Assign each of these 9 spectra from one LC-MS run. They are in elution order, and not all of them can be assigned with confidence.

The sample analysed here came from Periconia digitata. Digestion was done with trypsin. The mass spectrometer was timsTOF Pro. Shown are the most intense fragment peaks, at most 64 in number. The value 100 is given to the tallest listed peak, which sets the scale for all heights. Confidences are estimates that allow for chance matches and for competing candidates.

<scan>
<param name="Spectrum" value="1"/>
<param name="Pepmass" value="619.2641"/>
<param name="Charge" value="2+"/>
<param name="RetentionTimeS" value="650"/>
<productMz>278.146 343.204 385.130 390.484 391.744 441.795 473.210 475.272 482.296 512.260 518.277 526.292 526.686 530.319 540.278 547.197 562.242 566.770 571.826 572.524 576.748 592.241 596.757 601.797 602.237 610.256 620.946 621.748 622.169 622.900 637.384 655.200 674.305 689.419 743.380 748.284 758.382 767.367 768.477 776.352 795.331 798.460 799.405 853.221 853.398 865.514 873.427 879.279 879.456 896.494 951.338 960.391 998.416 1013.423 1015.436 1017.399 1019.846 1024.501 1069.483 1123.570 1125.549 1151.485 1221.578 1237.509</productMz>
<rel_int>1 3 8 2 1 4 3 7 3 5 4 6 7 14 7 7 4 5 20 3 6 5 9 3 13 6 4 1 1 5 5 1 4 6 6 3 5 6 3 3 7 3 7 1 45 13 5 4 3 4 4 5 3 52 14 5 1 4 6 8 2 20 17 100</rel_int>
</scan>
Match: no reliable match

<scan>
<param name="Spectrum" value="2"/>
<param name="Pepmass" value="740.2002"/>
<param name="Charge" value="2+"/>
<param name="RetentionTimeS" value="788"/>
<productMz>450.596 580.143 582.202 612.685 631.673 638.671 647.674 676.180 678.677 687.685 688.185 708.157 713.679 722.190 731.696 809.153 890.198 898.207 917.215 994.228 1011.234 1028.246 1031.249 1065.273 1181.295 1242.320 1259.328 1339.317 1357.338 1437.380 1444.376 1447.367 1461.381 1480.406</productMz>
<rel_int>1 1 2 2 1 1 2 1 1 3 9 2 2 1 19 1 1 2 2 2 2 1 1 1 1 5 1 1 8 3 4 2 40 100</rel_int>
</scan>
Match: EGGGDEGGDAMETDS + an iron(III) ion in place of three protons (+52.911 Da) (site open) [possible, 40%]; else something unlisted [possible, 60%]
Fragment assignments:
582.20 y(5)
731.70 parent-NH3++
809.15 b(9)-H2O
898.21 b(10)
917.22 y(9)-H2O
1011.23 b(11)-H2O
1259.33 b(13)

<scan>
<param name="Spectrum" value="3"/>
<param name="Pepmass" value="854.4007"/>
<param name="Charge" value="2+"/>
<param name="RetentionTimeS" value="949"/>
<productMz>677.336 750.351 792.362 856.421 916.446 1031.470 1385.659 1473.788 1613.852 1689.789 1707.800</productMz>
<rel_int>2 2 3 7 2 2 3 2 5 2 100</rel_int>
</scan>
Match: AHNPTGVDPTEQQWK [probable, 90%]
Termini: one end was not made by the enzyme
Fragment assignments:
677.34 b(7)
750.35 y(13)++
792.36 b(8)
916.45 y(7)
1031.47 y(8)
1385.66 y(12)
1707.80 parent

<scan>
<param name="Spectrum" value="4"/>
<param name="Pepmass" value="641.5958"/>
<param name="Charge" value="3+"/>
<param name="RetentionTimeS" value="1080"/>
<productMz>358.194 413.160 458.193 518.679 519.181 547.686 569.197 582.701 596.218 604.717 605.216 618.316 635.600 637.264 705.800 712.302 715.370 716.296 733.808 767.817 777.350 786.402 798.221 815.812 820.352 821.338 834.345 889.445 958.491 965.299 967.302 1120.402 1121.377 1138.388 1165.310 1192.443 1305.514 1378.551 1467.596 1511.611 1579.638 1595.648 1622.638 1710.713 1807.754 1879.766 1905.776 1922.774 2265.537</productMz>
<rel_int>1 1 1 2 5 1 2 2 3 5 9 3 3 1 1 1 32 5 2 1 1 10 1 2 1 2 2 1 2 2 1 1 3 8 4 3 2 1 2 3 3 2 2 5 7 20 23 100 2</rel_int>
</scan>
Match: DPAETETPAATAPVNETR with an iron(III) ion in place of three protons (+52.911 Da) (unlocalised) [possible, 40%]; else something unlisted [possible, 60%]
Fragment assignments:
358.19 y(6)++
413.16 b(4)
618.32 y(5)
635.60 parent-H2O+++
715.37 y(6)
786.40 y(7)
820.35 y(15)++
958.49 y(9)
965.30 b(9)
1622.64 y(15)-NH3
1710.71 y(16)
1807.75 y(17)
1922.77 parent

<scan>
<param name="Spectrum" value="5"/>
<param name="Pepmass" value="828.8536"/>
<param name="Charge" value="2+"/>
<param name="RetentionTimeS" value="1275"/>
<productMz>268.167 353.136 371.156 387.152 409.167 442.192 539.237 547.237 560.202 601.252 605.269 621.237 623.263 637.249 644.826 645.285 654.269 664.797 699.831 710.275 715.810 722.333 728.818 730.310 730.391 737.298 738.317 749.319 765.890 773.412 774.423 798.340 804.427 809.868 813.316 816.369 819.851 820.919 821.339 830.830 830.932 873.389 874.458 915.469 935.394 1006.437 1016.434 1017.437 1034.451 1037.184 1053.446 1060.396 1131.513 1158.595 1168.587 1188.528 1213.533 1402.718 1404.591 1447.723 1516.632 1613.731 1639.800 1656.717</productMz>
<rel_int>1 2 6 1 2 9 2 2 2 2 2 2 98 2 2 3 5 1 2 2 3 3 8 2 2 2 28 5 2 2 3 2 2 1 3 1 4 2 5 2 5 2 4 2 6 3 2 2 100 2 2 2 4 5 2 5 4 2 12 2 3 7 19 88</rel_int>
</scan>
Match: VDDNPAHGEVPGTDAY [confident, 99%]
Termini: one end was not made by the enzyme
Fragment assignments:
371.16 int. PGTD
442.19 int. PGTDA
623.26 y(6)
645.29 b(13)++
722.33 y(7)
738.32 b(15)++
749.32 b(7)
819.85 parent-H2O++
935.39 b(9)
1016.43 b(10)-H2O
1017.44 b(10)-NH3
1034.45 b(10)
1131.51 b(11)
1188.53 b(12)
1213.53 y(12)
1404.59 b(14)
1656.72 parent

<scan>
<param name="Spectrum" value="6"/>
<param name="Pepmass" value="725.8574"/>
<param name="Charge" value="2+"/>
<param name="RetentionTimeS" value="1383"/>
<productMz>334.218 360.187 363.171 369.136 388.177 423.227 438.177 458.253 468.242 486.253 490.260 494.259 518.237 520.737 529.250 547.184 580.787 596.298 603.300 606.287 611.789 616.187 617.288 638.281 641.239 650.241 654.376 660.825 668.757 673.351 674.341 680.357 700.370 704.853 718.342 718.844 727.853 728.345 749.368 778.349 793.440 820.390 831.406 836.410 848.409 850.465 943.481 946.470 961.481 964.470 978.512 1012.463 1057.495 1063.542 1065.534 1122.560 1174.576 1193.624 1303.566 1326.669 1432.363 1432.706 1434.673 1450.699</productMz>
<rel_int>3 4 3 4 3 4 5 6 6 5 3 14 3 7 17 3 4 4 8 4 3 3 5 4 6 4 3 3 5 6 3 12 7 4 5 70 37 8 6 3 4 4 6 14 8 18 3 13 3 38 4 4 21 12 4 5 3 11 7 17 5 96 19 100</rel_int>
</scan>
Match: QEAGSQGLSVAFEK [probable, 90%]
Termini: one end was not made by the enzyme
Fragment assignments:
369.14 b(4)-NH3
423.23 y(3)
494.26 y(4)
641.24 b(7)-NH3
680.36 y(6)
793.44 y(7)
850.47 y(8)
961.48 y(9)-NH3
978.51 y(9)
1065.53 y(10)
1122.56 y(11)
1193.62 y(12)

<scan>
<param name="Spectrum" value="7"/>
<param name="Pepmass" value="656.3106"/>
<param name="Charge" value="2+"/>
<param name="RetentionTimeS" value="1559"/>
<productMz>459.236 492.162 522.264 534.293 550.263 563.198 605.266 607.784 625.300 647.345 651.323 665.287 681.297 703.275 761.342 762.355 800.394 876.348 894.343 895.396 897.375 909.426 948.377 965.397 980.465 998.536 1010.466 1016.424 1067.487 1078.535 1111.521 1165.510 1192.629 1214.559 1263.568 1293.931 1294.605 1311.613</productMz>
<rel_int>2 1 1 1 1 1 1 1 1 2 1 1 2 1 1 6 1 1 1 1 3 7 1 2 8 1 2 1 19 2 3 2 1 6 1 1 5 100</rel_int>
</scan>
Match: PFSAFDNDAISK [confident, 99%]
Fragment assignments:
522.26 a(5)
550.26 b(5)
607.78 y(11)++
665.29 b(6)
762.36 y(7)
876.35 b(8)-H2O
909.43 y(8)
948.38 b(9)-NH3
965.40 b(9)
980.47 y(9)
1067.49 y(10)
1165.51 b(11)
1214.56 y(11)
1311.61 parent

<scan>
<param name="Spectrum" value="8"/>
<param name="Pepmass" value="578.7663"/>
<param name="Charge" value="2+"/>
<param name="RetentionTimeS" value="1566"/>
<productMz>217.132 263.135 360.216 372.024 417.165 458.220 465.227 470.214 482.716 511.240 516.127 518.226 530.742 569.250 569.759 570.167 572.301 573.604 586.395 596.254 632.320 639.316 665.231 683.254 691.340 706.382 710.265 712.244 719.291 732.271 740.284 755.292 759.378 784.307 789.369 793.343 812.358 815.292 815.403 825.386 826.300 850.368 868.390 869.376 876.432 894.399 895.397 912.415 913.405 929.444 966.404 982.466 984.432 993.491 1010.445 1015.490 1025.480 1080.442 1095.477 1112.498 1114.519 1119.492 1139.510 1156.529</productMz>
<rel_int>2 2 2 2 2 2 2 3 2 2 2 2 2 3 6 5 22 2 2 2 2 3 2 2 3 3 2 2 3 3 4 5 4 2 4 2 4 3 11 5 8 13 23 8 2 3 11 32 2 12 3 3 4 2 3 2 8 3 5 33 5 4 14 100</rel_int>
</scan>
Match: MLTGDAIAIAK with an iron(III) ion in place of three protons (+52.911 Da) (unlocalised) [possible, 40%]; else something unlisted [possible, 60%]
Fragment assignments:
569.76 parent-H2O++
586.40 y(6)
793.34 y(8)-H2O
826.30 b(8)
894.40 y(9)-H2O
912.42 y(9)
1025.48 y(10)
1156.53 parent

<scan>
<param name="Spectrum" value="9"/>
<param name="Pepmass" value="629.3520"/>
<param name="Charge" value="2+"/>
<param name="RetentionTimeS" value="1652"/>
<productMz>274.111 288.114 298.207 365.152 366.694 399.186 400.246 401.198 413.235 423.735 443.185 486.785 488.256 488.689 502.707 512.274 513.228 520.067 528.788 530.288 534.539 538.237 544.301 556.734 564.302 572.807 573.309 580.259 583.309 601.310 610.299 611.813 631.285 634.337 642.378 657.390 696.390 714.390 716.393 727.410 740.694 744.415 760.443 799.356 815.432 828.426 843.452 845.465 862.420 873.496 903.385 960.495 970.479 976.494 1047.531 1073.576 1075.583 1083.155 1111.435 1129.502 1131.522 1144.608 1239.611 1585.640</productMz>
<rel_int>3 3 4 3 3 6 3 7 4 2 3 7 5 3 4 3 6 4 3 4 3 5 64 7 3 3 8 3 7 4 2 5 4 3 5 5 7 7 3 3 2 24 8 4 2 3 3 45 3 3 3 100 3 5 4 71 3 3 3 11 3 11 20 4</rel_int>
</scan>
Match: IAIDTSIPVGGSK [confident, 99%]
Termini: one end was not made by the enzyme
Fragment assignments:
298.21 b(3)
401.20 int. AIDT
413.24 b(4)
544.30 y(6)
564.30 y(12)-NH3++
572.81 y(12)++
583.31 b(6)-H2O
601.31 b(6)
657.39 y(7)
696.39 b(7)-H2O
714.39 b(7)
744.42 y(8)
828.43 y(9)-NH3
845.47 y(9)
960.50 y(10)
1073.58 y(11)
1144.61 y(12)